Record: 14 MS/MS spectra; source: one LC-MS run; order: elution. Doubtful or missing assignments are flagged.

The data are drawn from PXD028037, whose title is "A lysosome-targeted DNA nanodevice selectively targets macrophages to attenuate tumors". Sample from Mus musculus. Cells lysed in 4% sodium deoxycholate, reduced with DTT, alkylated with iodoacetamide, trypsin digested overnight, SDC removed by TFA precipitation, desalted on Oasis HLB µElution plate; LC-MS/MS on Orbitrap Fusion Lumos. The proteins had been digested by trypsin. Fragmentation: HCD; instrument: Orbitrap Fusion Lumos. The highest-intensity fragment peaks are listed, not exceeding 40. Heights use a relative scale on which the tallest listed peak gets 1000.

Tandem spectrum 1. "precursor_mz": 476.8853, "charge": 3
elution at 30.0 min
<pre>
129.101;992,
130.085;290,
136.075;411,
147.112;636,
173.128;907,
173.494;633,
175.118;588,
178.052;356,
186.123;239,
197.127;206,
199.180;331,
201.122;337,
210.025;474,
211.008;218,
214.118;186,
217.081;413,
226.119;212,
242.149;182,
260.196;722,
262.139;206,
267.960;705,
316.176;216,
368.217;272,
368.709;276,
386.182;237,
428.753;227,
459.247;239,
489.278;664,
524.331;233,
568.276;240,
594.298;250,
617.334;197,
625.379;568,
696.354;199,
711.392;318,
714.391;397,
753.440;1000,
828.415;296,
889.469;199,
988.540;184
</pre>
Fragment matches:
  175.12 y1 +R
  594.30 y5
  828.42 y7 +PH
  136.08 Imm-Y
Ranking:
1. SDFNHPHYQAGR | 55%
2. something unlisted | 45%
Precursor neutral mass: 1427.634 Da

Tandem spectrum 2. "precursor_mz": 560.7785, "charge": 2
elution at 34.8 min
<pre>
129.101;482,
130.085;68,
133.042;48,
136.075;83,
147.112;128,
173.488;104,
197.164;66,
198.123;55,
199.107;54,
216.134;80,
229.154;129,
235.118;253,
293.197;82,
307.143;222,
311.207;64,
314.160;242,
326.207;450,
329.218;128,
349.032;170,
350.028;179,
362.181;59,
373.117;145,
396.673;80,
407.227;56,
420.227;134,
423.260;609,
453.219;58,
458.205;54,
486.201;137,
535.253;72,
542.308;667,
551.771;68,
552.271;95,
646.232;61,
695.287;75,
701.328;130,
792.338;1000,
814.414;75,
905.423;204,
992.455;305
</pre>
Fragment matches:
  147.11 y1 +K
  307.14 y2 +C[Carbamidomethyl]
  420.23 y3 +I
  535.25 y4 +D
  695.29 y5 +C[Carbamidomethyl]
  792.34 y6 +P
  396.67 y6++
  905.42 y7 +L
  453.22 y7++
  992.46 y8 +S
  216.13 b2 +KS
  329.22 b3 +L
  701.33 b6 +PC[Carbamidomethyl]D
  814.41 b7 +I
  129.10 y1-H2O
  130.09 y1-NH3
  198.12 b2-H2O
  199.11 b2-NH3
  311.21 b3-H2O
  551.77 p-H2O++
  552.27 p-NH3++
  373.12 PC[Carbamidomethyl]D internal
  458.21 SLPC[Carbamidomethyl] internal
  486.20 LPC[Carbamidomethyl]D internal
  646.23 PC[Carbamidomethyl]DIC[Carbamidomethyl] internal
  133.04 Imm-C(cam)
Ranking:
1. KSLPC[Carbamidomethyl]DIC[Carbamidomethyl]K | 99%
Modifications: carbamidomethylation on C5 and carbamidomethylation on C8
Molecular formula: C46H81N13O15S2
Precursor error: +0.7 ppm
Cleavages seen: 8 of 8
Organism: Mus musculus
Precursor neutral mass: 1119.542 Da
Peptide ends: one end was not made by the enzyme

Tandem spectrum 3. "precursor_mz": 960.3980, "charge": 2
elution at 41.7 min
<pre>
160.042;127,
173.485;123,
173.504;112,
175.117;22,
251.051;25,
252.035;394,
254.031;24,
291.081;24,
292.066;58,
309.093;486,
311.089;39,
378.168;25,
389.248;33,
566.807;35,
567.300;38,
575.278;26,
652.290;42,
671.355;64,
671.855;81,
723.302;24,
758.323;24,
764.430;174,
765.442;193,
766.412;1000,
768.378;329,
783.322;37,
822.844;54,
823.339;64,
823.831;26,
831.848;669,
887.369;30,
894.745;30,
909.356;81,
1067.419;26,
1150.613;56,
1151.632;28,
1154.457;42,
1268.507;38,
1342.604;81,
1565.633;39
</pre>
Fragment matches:
  909.36 y9
  1067.42 y11 +SA
  1154.46 y12 +S
  1268.51 y13 +N
  1565.63 y16 +PAE
  652.29 b7
Ranking:
1. AADPPAENSSAPEAEQGGAE + a sodium ion in place of a proton (+21.982 Da) (site open) | 40%
2. something unlisted | 60%
Precursor neutral mass: 1918.781 Da

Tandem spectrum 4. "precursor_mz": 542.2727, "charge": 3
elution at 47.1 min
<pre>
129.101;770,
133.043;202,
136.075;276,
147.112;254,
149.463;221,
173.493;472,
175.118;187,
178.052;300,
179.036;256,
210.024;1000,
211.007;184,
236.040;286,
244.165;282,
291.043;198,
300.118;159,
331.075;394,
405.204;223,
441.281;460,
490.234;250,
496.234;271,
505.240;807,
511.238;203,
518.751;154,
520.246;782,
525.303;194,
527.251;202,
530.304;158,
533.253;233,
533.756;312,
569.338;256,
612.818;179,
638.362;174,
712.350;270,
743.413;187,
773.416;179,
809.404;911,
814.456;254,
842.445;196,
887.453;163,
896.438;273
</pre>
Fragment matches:
  147.11 y1 +K
  712.35 y6
  809.40 y7 +P
  405.20 y7++
  896.44 y8 +S
  441.28 b5
  569.34 b6 +Q
  129.10 y1-H2O
  300.12 PSD internal
  133.04 Imm-C(cam)
  136.08 Imm-Y
Ranking:
1. KAGALQC[Carbamidomethyl]SPSDVYTK | 90%
Modifications: carbamidomethylation on C7
Molecular formula: C69H113N19O24S
Precursor error: +2.2 ppm
Cleavages seen: 6 of 14
Organism: Mus musculus
Precursor neutral mass: 1623.796 Da
Peptide ends: one end was not made by the enzyme

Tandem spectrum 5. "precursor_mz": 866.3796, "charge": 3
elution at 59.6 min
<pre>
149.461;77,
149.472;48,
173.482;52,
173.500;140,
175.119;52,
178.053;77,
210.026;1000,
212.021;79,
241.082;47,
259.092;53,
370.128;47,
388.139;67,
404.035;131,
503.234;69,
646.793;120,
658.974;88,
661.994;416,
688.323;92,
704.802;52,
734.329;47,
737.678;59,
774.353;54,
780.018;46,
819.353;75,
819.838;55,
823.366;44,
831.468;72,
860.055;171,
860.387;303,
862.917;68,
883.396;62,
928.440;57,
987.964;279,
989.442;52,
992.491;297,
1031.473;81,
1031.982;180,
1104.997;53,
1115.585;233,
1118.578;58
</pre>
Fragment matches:
  175.12 y1 +R
  734.33 y6
  503.23 y8++ +RD
  646.79 y11++ +TAD
  987.96 y17++
  1031.47 y18++ +S
  1105.00 y19++ +F
  780.02 y20+++ +E
  259.09 b2 +EE
  388.14 b3 +E
  241.08 b2-H2O
  370.13 b3-H2O
  860.06 p-H2O+++
  860.39 p-NH3+++
  1031.98 y18++ iso1
Ranking:
1. EEEFSPLKNDDTADRDNPSTC[Carbamidomethyl]R via the M+1 peak | 90%
Modifications: carbamidomethylation on C21
Molecular formula: C104H162N32O44S
Cleavages seen: 8 of 21
Organism: Mus musculus
Precursor neutral mass: 2596.117 Da (M+1 peak)

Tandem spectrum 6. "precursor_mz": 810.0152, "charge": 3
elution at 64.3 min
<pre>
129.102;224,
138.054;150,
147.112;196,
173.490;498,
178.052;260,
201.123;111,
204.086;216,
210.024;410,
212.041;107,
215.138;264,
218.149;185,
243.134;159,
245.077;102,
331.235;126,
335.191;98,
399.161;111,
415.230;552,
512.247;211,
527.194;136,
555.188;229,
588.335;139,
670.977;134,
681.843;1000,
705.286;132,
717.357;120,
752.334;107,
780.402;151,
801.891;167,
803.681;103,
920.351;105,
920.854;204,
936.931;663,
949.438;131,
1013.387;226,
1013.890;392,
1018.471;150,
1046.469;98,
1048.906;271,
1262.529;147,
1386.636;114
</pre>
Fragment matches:
  147.11 y1 +K
  218.15 y2 +A
  331.24 y3 +L
  588.34 y6 +EGA
  1018.47 y10
  1262.53 y12 +ED
  936.93 y17++
  920.85 b15++
  1013.89 b17++ +EG
  129.10 y1-H2O
  201.12 y2-NH3
Ranking:
1. [Carbamyl]-MEDHPVREEEDGEEDEGALAK | 30%
2. something unlisted | 70%
Precursor neutral mass: 2427.024 Da

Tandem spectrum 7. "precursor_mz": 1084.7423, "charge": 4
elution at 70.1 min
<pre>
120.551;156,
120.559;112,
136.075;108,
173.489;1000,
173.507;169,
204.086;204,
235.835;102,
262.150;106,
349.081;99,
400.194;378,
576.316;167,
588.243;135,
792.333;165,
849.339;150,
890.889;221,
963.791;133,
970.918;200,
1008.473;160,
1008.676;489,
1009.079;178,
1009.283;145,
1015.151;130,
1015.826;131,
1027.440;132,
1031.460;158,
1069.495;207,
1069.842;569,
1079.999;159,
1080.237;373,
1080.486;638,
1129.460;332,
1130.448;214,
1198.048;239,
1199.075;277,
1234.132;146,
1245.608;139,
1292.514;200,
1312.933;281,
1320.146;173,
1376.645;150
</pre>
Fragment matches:
  262.15 y2 +SR
  576.32 y5 +GKE
  1245.61 y11
  1198.05 y21++
  1376.65 y25++
  963.79 y26+++ +H
  1015.15 y28+++ +PG
  1069.50 y29+++ +Y
  400.19 b3 +RQD
  1129.46 b9
  1292.51 b10 +Y
  792.33 b13++ +PGH
  849.34 b14++ +N
  970.92 b17++ +TAA
  1031.46 y9-H2O
  1080.00 p-H2O++++
  1080.24 p-NH3++++
  136.08 Imm-Y
  1080.49 p-NH3++++ iso1
Ranking:
1. RQDPQEMEDYPGHNTAAPVQETLHGC[Carbamidomethyl]QPVTQEDGKESR via the M+1 peak | 90%
Modifications: carbamidomethylation on C26
Molecular formula: C178H276N56O67S2
Cleavages seen: 10 of 37
Organism: Mus musculus
Precursor neutral mass: 4334.940 Da (M+1 peak)

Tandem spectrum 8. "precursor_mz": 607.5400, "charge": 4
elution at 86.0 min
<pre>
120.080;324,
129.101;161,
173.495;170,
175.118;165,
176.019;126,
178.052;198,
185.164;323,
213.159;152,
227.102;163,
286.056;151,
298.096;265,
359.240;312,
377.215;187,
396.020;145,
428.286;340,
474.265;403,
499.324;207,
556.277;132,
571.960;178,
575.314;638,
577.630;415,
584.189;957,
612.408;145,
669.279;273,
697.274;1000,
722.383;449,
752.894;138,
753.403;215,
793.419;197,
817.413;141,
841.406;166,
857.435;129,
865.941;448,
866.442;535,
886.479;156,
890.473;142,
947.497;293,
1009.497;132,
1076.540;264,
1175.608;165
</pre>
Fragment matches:
  175.12 y1 +R
  359.24 y3 +AI
  474.27 y4 +D
  575.31 y5 +T
  722.38 y6 +F
  793.42 y7 +A
  890.47 y8 +P
  947.50 y9 +G
  1076.54 y10 +E
  1175.61 y11 +V
  752.89 y14++ +NSK
  817.41 y15++ +E
  865.94 y16++ +P
  577.63 y16+++
  298.10 b2 +HC[Carbamidomethyl]
  584.19 b5 +NN[Deamidated]G
  697.27 b6 +I
  857.44 y16-NH3++
  669.28 a6
  227.10 PE internal
  556.28 PENSK internal
  120.08 Imm-F
  866.44 y16++ iso1
Ranking:
1. HC[Carbamidomethyl]NN[Deamidated]GIPENSKVEGPAFTDAIR | 75%
2. HC[Carbamidomethyl]N[Deamidated]NGIPENSKVEGPAFTDAIR | 20%
The doubt is over which residue is modified.
Organism: Mus musculus
Precursor neutral mass: 2426.131 Da

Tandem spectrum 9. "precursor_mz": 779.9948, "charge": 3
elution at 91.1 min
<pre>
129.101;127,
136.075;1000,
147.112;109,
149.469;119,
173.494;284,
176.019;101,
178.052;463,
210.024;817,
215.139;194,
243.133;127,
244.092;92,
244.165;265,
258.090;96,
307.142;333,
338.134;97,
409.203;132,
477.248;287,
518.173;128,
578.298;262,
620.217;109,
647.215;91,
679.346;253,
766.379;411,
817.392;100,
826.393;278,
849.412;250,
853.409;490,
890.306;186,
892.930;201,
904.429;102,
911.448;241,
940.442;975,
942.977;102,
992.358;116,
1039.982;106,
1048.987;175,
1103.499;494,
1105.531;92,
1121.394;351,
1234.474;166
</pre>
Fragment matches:
  147.11 y1 +K
  307.14 y2 +C[Carbamidomethyl]
  477.25 y4 +GL
  578.30 y5 +T
  679.35 y6 +T
  766.38 y7 +S
  853.41 y8 +S
  940.44 y9 +S
  1103.50 y10 +Y
  620.22 b6
  1121.39 b10
  1234.47 b11 +L
  129.10 y1-H2O
  215.14 EL-CO internal
  243.13 EL internal
  244.09 EN internal
  258.09 PC[Carbamidomethyl] internal
  338.13 YSS internal
  518.17 PC[Carbamidomethyl]ME internal
  647.22 PC[Carbamidomethyl]MEE internal
  136.08 Imm-Y
Ranking:
1. SGSPC[Carbamidomethyl]MEENELYSSSTTGLC[Carbamidomethyl]K via the M+1 peak | 99%
Modifications: carbamidomethylation on C5 and carbamidomethylation on C20
Molecular formula: C93H149N25O39S3
Cleavages seen: 11 of 20
Organism: Mus musculus
Precursor neutral mass: 2336.963 Da (M+1 peak)

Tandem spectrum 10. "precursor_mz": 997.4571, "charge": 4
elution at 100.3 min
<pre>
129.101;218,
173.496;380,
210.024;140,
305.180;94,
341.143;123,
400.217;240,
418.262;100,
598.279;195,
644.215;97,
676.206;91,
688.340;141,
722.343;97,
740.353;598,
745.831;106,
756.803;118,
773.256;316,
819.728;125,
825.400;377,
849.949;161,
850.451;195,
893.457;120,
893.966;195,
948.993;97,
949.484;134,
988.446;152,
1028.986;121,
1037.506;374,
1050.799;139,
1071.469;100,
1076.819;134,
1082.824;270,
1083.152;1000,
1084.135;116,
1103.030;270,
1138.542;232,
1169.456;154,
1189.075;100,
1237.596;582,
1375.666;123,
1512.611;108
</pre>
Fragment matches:
  305.18 y3 +SAK
  418.26 y4 +L
  1375.67 y14
  688.34 y14++
  849.95 y17++ +PIL
  893.46 y18++ +S
  1037.51 y20++ +C[Carbamidomethyl]Q
  1103.03 y21++ +M
  1138.54 y22++ +A
  1189.08 y23++ +T
  1237.60 y24++ +P
  825.40 y24+++
  1082.82 y30+++
  400.22 b4
  740.35 b7 +PDQ
  1512.61 b13
  756.80 b13++
  129.10 y1-H2O
  948.99 y19-NH3++
  1028.99 y20-NH3++
  722.34 b7-H2O
  341.14 PDQ internal
  644.22 PPC[Carbamidomethyl]C[Carbamidomethyl]E internal
  676.21 PC[Carbamidomethyl]C[Carbamidomethyl]EE internal
  773.26 PPC[Carbamidomethyl]C[Carbamidomethyl]EE internal
  850.45 y17++ iso1
  893.97 y18++ iso1
  1083.15 y30+++ iso1
Ranking:
1. AAKEPDQPPC[Carbamidomethyl]C[Carbamidomethyl]EEPTAMC[Carbamidomethyl]QSPILHSSSSASSNILSAK via the M+1 peak | 90%
Modifications: carbamidomethylation on C10, carbamidomethylation on C11 and carbamidomethylation on C18
Molecular formula: C163H265N47O61S4
Cleavages seen: 12 of 36
Organism: Mus musculus
Precursor neutral mass: 3985.799 Da (M+1 peak)

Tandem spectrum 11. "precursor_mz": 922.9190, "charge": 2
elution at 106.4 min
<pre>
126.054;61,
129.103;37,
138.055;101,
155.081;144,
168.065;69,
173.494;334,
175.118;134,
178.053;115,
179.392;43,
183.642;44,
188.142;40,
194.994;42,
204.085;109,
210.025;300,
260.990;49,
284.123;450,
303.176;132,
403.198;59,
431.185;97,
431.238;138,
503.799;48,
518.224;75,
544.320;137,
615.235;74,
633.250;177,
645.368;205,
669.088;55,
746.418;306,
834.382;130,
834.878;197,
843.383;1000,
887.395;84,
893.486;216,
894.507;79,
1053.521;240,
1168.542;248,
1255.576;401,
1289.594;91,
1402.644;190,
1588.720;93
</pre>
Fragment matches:
  175.12 y1 +R
  303.18 y2 +Q
  431.24 y3 +Q
  544.32 y4 +L
  645.37 y5 +T
  746.42 y6 +T
  893.49 y7 +F
  1053.52 y8 +C[Carbamidomethyl]
  1168.54 y9 +D
  1255.58 y10 +S
  1402.64 y11 +F
  1588.72 y13 +GE
  843.38 y14++ +P
  834.38 y14-H2O++
  834.88 y14-NH3++
  155.08 PG internal
  284.12 PGE internal
  518.22 PGEFS internal
  633.25 PGEFSD internal
Ranking:
1. ASPGEFSDC[Carbamidomethyl]FTTLQQR via the M+1 peak | 99%
Modifications: carbamidomethylation on C9
Molecular formula: C78H118N22O28S
Cleavages seen: 13 of 15
Organism: Mus musculus
Precursor neutral mass: 1843.823 Da (M+1 peak)

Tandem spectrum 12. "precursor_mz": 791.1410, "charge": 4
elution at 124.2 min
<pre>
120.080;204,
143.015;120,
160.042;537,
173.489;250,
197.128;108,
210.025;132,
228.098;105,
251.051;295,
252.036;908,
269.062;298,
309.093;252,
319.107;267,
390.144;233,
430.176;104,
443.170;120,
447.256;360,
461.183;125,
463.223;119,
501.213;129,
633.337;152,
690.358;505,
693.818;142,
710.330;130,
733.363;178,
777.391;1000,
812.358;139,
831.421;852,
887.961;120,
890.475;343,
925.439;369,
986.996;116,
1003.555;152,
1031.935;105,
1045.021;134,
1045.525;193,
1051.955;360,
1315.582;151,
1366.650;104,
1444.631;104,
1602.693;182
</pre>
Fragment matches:
  1366.65 y12
  733.36 y13++ +V
  831.42 y15++ +PV
  887.96 y16++ +L
  1045.02 y20++
  925.44 b8
  463.22 b8++
  693.82 b13++
  120.08 Imm-F
  1045.53 y20++ iso1
Ranking:
1. IPREENADFGGAELPVVC[Carbamidomethyl]GNAQGFLDKEK via the M+1 peak | 60%
2. something unlisted | 40%
Precursor neutral mass: 3160.535 Da (M+1 peak)

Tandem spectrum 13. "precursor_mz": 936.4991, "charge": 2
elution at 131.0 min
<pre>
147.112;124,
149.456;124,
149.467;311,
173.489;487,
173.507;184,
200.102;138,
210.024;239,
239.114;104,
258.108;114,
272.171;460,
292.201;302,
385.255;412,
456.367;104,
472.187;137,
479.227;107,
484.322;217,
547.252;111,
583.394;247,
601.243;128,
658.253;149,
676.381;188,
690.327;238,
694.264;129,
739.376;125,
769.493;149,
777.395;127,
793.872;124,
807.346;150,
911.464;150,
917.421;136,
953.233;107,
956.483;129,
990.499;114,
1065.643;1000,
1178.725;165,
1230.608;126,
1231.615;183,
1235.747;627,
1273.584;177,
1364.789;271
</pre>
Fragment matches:
  272.17 y2 +PR
  385.26 y3 +L
  484.32 y4 +V
  583.39 y5 +V
  769.49 y7 +SV
  1065.64 y10 +QPA
  1178.73 y11 +L
  1235.75 y12 +G
  1364.79 y13 +E
  694.26 b7
  258.11 b3-H2O
Ranking:
1. TSSMTEGLQPASVVVLPR | 98%
Modifications: none
Molecular formula: C80H138N22O27S
Precursor error: +0.7 ppm
Cleavages seen: 9 of 17
Organism: Mus musculus
Precursor neutral mass: 1870.984 Da
Peptide ends: one end was not made by the enzyme

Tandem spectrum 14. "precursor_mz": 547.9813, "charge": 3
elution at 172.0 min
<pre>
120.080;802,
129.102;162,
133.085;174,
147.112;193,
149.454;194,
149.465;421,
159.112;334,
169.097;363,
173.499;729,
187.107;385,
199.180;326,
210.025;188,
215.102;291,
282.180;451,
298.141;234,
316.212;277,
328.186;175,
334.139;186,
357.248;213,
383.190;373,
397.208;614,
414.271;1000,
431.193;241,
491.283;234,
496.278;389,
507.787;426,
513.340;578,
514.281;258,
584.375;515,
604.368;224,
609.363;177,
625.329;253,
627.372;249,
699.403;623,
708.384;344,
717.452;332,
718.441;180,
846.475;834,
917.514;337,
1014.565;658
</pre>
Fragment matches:
  147.11 y1 +K
  357.25 y3 +PL
  414.27 y4 +G
  513.34 y5 +V
  584.38 y6 +A
  699.40 y7 +D
  846.48 y8 +F
  917.51 y9 +A
  1014.57 y10 +P
  507.79 y10++
  215.10 b2 +VD
  328.19 b3 +L
  514.28 b5 +SV
  627.37 b6 +L
  129.10 y1-H2O
  397.21 b4-H2O
  496.28 b5-H2O
  609.36 b6-H2O
  187.11 a2
  169.10 PA internal
  282.18 LPA internal
  334.14 AFD internal
  431.19 PAFD internal
  120.08 Imm-F
Ranking:
1. VDLSVLPAFDAVGPLK via the M+1 peak | 99%
Modifications: none
Molecular formula: C77H125N17O22
Cleavages seen: 12 of 15
Organism: Mus musculus
Precursor neutral mass: 1640.922 Da (M+1 peak)